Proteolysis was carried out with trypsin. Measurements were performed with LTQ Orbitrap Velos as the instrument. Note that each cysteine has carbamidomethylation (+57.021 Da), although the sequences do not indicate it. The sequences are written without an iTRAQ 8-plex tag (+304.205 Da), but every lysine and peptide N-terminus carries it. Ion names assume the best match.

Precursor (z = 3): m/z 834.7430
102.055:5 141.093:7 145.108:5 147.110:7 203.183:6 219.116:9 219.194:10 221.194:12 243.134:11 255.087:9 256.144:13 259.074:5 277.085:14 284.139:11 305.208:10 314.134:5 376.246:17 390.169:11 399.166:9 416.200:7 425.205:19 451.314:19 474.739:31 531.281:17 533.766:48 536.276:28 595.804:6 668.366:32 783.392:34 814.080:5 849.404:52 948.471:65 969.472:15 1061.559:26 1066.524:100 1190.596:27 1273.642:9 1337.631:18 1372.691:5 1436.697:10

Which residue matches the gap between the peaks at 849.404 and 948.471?
The residue matching the gap of 99.067 is valine (V), residue mass 99.068.

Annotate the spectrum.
[(102.055, "Imm-E"), (243.134, "LE internal"), (256.144, "PW-CO internal"), (259.074, "EM[+15.9949]-H2O internal"), (277.085, "EM[+15.9949] internal"), (284.139, "PW internal"), (314.134, "PTD internal"), (376.246, "b1"), (390.169, "LEM[+15.9949] internal"), (399.166, "PWD internal"), (451.314, "y1"), (533.766, "y6 2+"), (536.276, "b2"), (668.366, "y3"), (783.392, "y4"), (849.404, "b5"), (948.471, "b6"), (969.472, "y5"), (1061.559, "b7"), (1066.524, "y6"), (1190.596, "b8"), (1337.631, "b9"), (1436.697, "b10")]

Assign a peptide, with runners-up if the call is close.
  ACPTDVLEM[+15.9949]VPWDGCK, probability 0.99